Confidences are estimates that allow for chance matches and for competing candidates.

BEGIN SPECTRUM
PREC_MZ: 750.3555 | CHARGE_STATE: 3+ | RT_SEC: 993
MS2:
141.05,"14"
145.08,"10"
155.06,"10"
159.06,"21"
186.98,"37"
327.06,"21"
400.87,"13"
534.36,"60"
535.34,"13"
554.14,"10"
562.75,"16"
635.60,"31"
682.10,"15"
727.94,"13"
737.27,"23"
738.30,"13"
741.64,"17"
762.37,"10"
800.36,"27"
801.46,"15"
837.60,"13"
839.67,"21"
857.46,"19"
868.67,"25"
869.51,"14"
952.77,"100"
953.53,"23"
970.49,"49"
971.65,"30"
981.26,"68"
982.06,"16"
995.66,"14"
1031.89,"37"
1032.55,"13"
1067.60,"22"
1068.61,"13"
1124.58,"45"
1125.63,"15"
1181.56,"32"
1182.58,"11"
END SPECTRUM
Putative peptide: unassigned
Precursor neutral mass: 2248.045 Da

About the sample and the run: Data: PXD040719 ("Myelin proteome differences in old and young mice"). Source species: Mus musculus. The sample: strain: C57BL/6J; material: sciatic nerve myelin fraction (pooled nerves); extract: myelin isolated by sucrose gradient ultracentrifugation. Digest: trypsin. Acquisition: HCD on Orbitrap Fusion Lumos. Fragment masses are of low resolution, good to about 0.5 m/z.